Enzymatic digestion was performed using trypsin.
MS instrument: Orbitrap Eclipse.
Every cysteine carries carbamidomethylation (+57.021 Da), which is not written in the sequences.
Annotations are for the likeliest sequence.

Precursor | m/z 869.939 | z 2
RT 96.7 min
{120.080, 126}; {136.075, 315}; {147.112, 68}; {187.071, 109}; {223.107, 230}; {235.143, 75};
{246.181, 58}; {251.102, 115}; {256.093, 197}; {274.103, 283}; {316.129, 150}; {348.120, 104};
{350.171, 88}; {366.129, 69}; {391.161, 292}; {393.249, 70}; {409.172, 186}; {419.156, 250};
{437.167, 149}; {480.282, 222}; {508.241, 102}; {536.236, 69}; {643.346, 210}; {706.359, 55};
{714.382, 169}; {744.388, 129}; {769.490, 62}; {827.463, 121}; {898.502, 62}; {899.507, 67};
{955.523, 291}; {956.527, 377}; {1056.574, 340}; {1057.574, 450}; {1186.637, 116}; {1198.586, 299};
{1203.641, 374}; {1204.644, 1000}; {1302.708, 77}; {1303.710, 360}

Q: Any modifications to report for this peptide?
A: No, none to report.

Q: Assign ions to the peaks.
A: 147.112 = y1, 246.181 = y2, 393.249 = y3, 480.282 = y4, 643.346 = y5, 714.382 = y6, 827.463 = y7, 898.502 = y8, 955.523 = y9, 1056.574 = y10, 1203.641 = y11, 1302.708 = y12, 187.071 = b2, 274.103 = b3, 437.167 = b4, 536.236 = b5, 256.093 = b3-H2O, 419.156 = b4-H2O, 409.172 = a4, 508.241 = a5, 223.107 = internal-SY-CO, 251.102 = internal-SY, 348.120 = internal-DSY-H2O, 350.171 = internal-SYV, 366.129 = internal-DSY, 120.080 = immonium F, 136.075 = immonium Y, 899.507 = y8 isotope, 1057.574 = y10 isotope

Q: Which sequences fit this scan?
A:
#1 ADSYVFTGALAYSFVK (very high, 99%)

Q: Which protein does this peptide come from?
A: phosphatidate cytidylyltransferase (KIW84_054312, A0A9D4WU11, Pisum sativum), residues 358 to 373.